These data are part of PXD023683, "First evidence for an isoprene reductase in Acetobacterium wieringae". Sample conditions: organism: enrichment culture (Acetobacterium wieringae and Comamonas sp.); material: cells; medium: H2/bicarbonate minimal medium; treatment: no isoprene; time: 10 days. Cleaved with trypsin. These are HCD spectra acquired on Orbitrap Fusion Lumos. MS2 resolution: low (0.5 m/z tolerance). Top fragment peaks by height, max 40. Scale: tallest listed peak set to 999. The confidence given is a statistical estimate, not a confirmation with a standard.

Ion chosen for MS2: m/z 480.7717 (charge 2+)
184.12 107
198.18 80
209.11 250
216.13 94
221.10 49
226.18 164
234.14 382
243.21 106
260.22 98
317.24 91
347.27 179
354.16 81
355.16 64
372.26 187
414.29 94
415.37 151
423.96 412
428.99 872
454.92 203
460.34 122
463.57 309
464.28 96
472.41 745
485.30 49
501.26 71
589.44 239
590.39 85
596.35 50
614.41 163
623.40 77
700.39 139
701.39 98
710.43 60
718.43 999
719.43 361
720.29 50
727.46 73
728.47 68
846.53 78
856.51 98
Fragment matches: y6 at 718.43; y7^2 at 423.96; y2 at 234.14; y6 13C at 719.43; y5 at 589.44; b3 at 372.26; y3 at 347.27; b2-17 at 226.18; b5 at 614.41; y6-18 at 700.39; y4 at 460.34; b2 at 243.21; y2-18 at 216.13; y5 13C at 590.39; b3-18 at 354.16; y7 at 846.53; b6 at 727.46; b4 at 501.26; b6-17 at 710.43; b5-18 at 596.35
Best candidate: NKEEILSK, very high, 99%
Explained intensity: 53% | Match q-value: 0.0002 | Measured neutral mass: 959.529 Da | Order not fixed by the main ion series: S7-K8